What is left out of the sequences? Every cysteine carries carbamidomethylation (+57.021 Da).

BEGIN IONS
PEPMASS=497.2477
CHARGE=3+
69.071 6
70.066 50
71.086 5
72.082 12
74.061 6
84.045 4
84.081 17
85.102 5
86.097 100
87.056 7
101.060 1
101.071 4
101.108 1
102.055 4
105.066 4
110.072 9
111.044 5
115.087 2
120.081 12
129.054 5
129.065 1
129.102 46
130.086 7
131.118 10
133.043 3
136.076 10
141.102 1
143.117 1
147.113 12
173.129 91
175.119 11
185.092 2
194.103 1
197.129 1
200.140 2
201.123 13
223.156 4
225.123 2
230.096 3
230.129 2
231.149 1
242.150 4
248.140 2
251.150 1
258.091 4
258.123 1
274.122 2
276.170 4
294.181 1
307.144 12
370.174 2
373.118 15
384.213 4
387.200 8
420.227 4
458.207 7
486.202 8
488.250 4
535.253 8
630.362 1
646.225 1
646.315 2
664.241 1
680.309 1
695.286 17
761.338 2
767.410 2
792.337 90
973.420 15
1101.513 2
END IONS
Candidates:
  IQFKPDDGTTPDR	99%
Modifications: none
Elemental formula: C64H100N18O23
Theoretical neutral mass: 1488.7209 Da
Bonds covered: 8 of 12
Residues the ladder does not order: I1-Q2, P5-D6, G8-T9, P11-D12
Marked peaks: y(1) at 175.119 | y(3) at 387.200 | y(3)^2+ at 194.103 | y(4) at 488.250 | y(6) at 646.315 | y(7) at 761.338 | y(9) at 973.420 | y(10) at 1101.513 | b(2) at 242.150 | y(3)-17 at 370.174 | y(12)-17^2+ at 680.309 | b(2)-17 at 225.123 | imm(P) at 70.066 | imm(T) at 74.061 | imm(Q-17) at 84.045 | imm(K-17) at 84.081 | imm(L/I) at 86.097 | imm(Q) at 101.071 | imm(K) at 101.108 | imm(F) at 120.081

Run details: Sampled organism(s): Mus musculus. Recorded for this sample: strain: NOD; material: pancreatic islets. enzyme=trypsin. Measured on timsTOF. Where isotope peaks gave a fragment's charge, it was converted to its singly charged m/z.